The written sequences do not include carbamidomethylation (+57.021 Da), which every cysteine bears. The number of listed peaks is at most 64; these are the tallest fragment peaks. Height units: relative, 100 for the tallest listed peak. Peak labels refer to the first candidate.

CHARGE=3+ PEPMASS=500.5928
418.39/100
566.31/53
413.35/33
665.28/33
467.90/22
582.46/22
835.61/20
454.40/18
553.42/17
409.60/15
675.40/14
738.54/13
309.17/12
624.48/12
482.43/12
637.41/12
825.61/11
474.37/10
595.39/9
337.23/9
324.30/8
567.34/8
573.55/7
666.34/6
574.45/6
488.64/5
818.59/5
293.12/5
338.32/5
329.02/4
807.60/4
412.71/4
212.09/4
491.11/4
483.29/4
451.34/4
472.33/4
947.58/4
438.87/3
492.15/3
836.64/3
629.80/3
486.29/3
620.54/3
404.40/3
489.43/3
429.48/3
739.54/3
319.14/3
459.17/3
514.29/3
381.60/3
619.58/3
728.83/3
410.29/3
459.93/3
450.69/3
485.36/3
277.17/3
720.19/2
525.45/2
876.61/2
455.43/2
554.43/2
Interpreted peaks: 454.40 [y4]; 553.42 [y5]; 624.48 [y6]; 738.54 [y7]; 835.61 [y8]; 418.39 [y8++]; 467.90 [y9++]; 525.45 [y10++]; 582.46 [y11++]; 337.23 [b2]; 451.34 [b3]; 566.31 [b4]; 665.28 [b5]; 876.61 [b7]; 438.87 [b7++]; 947.58 [b8]; 474.37 [b8++]; 309.17 [a2]; 637.41 [a5]; 455.43 [y4 isotope]; 554.43 [y5 isotope]; 567.34 [b4 isotope]; 666.34 [b5 isotope]; 739.54 [y7 isotope]; 836.64 [y8 isotope]
Best candidate: [Delta:H(2)C(2)]-YFNDVPNAVAHVK
ID confidence: 90%
Other possibilities: n/a
Calculated mass: 1498.7569 Da
Cleavages seen: 8 of 12
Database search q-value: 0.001
Source protein: Ribosome hibernation promotion factor (hpf, Q99VM3)

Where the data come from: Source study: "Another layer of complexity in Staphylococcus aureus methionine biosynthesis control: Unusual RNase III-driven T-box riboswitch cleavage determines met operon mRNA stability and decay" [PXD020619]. The sample analysed here came from Staphylococcus aureus subsp. aureus str. Newman. Digestion of the proteins employed trypsin. Fragmentation technique: CID. The fragment scans are low resolution (about ±0.5 m/z).